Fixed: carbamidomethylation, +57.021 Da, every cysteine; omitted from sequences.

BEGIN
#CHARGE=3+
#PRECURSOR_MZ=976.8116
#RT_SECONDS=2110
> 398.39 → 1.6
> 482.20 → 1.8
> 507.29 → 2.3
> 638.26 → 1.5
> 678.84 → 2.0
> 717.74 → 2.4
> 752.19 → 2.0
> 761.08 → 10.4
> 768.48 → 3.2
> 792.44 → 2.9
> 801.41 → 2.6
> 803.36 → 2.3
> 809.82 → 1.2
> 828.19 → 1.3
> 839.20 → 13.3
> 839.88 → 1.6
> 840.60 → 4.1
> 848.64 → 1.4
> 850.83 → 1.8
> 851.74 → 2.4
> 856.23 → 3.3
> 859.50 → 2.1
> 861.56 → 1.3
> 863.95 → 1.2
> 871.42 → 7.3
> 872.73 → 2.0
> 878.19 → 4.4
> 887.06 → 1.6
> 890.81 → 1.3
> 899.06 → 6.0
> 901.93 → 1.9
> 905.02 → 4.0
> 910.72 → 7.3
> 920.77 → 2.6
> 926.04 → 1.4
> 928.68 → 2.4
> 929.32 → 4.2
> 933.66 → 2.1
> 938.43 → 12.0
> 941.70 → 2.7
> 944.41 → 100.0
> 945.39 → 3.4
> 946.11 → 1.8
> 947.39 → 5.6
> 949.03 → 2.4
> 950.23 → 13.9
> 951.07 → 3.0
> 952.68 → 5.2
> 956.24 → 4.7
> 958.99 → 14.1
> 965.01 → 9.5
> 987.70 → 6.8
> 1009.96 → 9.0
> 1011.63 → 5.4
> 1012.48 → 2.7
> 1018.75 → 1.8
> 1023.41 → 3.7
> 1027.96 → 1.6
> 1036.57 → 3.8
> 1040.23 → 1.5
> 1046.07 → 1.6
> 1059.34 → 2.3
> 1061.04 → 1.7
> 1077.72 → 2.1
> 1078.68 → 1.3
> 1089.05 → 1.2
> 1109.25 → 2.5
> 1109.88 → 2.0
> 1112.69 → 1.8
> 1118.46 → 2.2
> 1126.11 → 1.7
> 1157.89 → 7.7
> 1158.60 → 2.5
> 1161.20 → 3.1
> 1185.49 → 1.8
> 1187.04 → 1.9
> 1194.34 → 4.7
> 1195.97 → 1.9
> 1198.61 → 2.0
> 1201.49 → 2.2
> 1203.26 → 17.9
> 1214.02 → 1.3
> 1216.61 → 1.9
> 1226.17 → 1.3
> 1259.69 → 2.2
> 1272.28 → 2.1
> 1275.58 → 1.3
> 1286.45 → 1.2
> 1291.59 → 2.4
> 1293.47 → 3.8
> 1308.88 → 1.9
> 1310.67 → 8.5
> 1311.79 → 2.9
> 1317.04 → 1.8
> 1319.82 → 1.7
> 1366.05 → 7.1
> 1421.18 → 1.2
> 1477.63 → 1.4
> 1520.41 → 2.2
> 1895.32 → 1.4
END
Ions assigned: 1011.63 -> y11 | 1310.67 -> y14 | 1059.34 -> y21(2+) | 1201.49 -> y24(2+) | 768.48 -> y16-98(2+) | 941.70 -> y20-98(2+) | 1109.25 -> y23-98(2+) | 1203.26 -> y25-98(2+) | 1259.69 -> y26-98(2+) | 761.08 -> b15-98(2+) | 839.20 -> b25(3+) or y9 | 1009.96 -> b19(2+) or y21-98(2+) | 944.41 -> p-98(3+) | 1012.48 -> y11 iso1 | 1311.79 -> y14 iso1
Candidate sequences:
#1 VVNITSPTHDGSSRS(ph)PTTTAPVSAAAAPR | 70%
#2 VVNITS(ph)PTHDGSSRSPTTTAPVSAAAAPR | 10%
#3 VVNITSPT(ph)HDGSSRSPTTTAPVSAAAAPR | 5%
Positional isomers that this scan does not fully resolve.
Protein: ETS-related transcription factor Elf-2 (Elf2, Q9JHC9)

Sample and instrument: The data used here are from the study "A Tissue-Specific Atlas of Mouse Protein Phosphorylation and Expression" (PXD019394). Sampled organism(s): Mus musculus. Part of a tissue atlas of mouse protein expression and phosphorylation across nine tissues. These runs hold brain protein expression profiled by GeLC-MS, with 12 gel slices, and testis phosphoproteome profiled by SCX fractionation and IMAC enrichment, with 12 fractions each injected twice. Sample details: run type: fraction series; material: testis; extract: phosphopeptides, SCX-IMAC enrichment; fraction: 10. Proteins were cut into peptides with trypsin. Spectra were recorded on LTQ Orbitrap using CID fragmentation. The fragment scans are low resolution (about ±0.5 m/z).